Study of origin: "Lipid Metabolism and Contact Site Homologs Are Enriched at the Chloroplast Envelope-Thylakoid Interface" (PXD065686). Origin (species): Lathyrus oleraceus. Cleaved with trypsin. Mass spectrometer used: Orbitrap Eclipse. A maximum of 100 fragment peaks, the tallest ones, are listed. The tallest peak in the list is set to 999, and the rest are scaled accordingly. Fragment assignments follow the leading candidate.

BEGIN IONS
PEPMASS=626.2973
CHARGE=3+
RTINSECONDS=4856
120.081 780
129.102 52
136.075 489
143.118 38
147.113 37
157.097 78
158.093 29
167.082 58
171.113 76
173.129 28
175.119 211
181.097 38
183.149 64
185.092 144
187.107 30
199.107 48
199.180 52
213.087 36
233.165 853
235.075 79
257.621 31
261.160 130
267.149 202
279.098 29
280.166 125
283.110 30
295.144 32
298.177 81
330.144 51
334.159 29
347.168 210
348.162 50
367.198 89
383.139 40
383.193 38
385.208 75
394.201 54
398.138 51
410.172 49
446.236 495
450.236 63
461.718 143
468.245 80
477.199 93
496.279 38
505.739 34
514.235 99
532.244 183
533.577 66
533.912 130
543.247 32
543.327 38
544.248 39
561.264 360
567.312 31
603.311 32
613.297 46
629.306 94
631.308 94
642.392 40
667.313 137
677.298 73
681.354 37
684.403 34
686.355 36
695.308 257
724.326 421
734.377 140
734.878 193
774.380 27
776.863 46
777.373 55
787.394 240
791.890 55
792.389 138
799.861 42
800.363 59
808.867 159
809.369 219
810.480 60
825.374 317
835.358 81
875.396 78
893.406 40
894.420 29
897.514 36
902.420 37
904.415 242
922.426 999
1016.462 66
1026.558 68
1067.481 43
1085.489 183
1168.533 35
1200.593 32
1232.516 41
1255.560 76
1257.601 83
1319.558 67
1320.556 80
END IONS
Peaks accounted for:
| m/z | ion |
|---|---|
| 175.119 | y1 +R |
| 347.168 | y3 +GD |
| 446.236 | y4 +V |
| 561.264 | y5 +D |
| 724.326 | y6 +Y |
| 825.374 | y7 +T |
| 922.426 | y8 +P |
| 461.718 | y8++ |
| 1085.489 | y9 +Y |
| 543.247 | y9++ |
| 1232.516 | y10 +M[+15.9949] |
| 1319.558 | y11 +S |
| 808.867 | y14++ +PSL |
| 261.160 | b2 +FI |
| 792.389 | b7 |
| 158.093 | y1-NH3 |
| 330.144 | y3-NH3 |
| 904.415 | y8-H2O |
| 1067.481 | y9-H2O |
| 1168.533 | y10-CH4SO |
| 1255.560 | y11-CH4SO |
| 776.863 | y14-CH4SO++ |
| 799.861 | y14-H2O++ |
| 774.380 | b7-H2O |
| 233.165 | a2 |
| 129.102 | internal-VG-CO |
| 157.097 | internal-VG |
| 167.082 | internal-PS-H2O |
| 171.113 | internal-PT-CO |
| 181.097 | internal-PT-H2O |
| 185.092 | internal-PS |
| 199.107 | internal-PT |
| 235.075 | internal-SM[+15.9949] |
| 279.098 | internal-YD |
| 280.166 | internal-IPS-H2O |
| 298.177 | internal-IPS |
| 385.208 | internal-PSLS |
| 398.138 | internal-SM[+15.9949]Y |
| 477.199 | internal-PTYD |
| 532.244 | internal-PSLSM[+15.9949] |
| 695.308 | internal-PSLSM[+15.9949]Y |
| 120.081 | F immonium |
| 136.075 | Y immonium |
| 800.363 | y14-H2O++ M+1 |
| 809.369 | y14++ M+1 |
| 1320.556 | y11 M+1 |
Leading candidate: FIPSLSM[+15.9949]YPTYDVGDR
Estimated confidence: 99%
Formula: C85H125N19O27S
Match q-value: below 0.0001
Protein's organism: Pisum sativum
Residues the ladder does not order: F1-I2, P3-L5, G14-D15